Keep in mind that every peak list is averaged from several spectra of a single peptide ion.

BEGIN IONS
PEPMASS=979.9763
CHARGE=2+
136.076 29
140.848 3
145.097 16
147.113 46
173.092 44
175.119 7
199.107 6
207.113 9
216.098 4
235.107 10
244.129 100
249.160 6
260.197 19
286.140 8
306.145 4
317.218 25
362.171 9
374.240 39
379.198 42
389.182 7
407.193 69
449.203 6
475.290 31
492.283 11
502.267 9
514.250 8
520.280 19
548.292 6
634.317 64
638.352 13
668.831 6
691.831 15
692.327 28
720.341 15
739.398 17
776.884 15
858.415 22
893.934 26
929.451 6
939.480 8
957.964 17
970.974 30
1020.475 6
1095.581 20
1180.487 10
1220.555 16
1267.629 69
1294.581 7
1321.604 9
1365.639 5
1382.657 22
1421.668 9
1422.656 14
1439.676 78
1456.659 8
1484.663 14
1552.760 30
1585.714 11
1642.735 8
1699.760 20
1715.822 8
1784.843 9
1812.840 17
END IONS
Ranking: {"TAAYIGN[Deamidated]GDRAETYTGGLK": "very strong"}
Modifications: deamidation on N7 | Matched intensity: 94% | Order not fixed by the main ion series: G8-D9, A11-E12
Identified fragments: 136.076 imm(Y); 145.097 a2; 147.113 y1; 173.092 b2; 207.113 int. AY-CO; 216.098 int. TGG; 235.107 int. AY; 244.129 b3; 260.197 y2; 286.140 int. IGN[Deamidated]; 306.145 int. AAY; 317.218 y3; 374.240 y4; 379.198 a4; 389.182 b4-H2O; 407.193 b4; 449.203 int. YIGN[Deamidated]; 475.290 y5; 492.283 a5; 502.267 b5-H2O; 520.280 b5; 548.292 y10(2+); 634.317 y12(2+); 638.352 y6; 691.831 y13(2+); 692.327 b7; 720.341 y14(2+); 739.398 y7; 776.884 y15(2+); 858.415 y16(2+); 893.934 y17(2+); 929.451 y18(2+); 939.480 y9; 970.974 precursor-H2O(2+); 1020.475 b10; 1095.581 y10; 1220.555 b12; 1267.629 y12; 1321.604 b13; 1365.639 y13-NH3; 1382.657 y13; 1421.668 y14-H2O; 1422.656 y14-NH3; 1439.676 y14; 1456.659 a14; 1484.663 b14; 1552.760 y15; 1585.714 b15; 1642.735 b16; 1699.760 b17; 1715.822 y16; 1784.843 a18; 1812.840 b18

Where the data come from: Sample: Escherichia coli. The method of fragmentation was HCD.